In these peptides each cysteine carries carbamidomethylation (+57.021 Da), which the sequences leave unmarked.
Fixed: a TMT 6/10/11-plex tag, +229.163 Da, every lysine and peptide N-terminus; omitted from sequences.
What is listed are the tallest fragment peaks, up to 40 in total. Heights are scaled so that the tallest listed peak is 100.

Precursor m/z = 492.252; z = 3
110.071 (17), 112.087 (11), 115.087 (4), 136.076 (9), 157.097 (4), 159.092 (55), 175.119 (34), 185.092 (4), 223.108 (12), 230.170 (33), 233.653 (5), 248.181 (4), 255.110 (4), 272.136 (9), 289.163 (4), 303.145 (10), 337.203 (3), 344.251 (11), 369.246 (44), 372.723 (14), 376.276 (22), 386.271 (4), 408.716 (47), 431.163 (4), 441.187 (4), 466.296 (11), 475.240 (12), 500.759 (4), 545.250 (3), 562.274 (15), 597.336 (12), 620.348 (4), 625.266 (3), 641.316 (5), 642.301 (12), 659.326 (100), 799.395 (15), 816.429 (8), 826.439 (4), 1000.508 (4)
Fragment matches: 112.087 imm. R-NH3; 157.097 internal PS-CO; 159.092 imm. W; 175.119 y1; 185.092 internal PS; 230.170 whole tag; 233.653 b2-NH3++; 272.136 y2-NH3; 289.163 y2; 386.271 b1; 408.716 b5++; 431.163 internal PMSD; 466.296 b2-NH3; 475.240 y3; 500.759 b7++; 545.250 y9++; 562.274 y4; 597.336 b3-NH3; 641.316 y5-H2O; 642.301 y5-NH3; 659.326 y5; 799.395 b5-NH3; 816.429 b5; 1000.508 b7
Match: RPMSDPSWNR - secure
Modifications: only the fixed ones; Intensity explained: 71%; Protein: GTPase-activating protein and VPS9 domain-containing protein 1 (GAPVD1, Q14C86); Taxon: Homo sapiens; Precursor neutral mass: 1473.734 Da; Residues the ladder does not order: P2-D5

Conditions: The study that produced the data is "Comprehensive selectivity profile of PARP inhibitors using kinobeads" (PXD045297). In terms of species, the sample is from Homo sapiens. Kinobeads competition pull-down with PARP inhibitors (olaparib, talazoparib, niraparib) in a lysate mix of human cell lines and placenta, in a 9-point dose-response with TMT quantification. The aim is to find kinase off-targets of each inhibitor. The sample was digested using trypsin.